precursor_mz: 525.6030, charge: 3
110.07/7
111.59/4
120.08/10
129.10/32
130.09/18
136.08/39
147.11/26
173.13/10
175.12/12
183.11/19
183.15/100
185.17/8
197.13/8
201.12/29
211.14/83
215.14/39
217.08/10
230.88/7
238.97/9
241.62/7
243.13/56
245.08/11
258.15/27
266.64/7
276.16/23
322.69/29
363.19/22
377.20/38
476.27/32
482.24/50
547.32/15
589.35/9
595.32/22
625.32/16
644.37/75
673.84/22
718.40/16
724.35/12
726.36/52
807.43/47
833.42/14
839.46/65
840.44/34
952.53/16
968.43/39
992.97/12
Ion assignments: -
Rank 1: not identified
Measured neutral mass: 1573.787 Da

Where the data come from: The material is from Diaphorina citri. Enzyme used for proteolysis: trypsin. Source instrument: Q Exactive.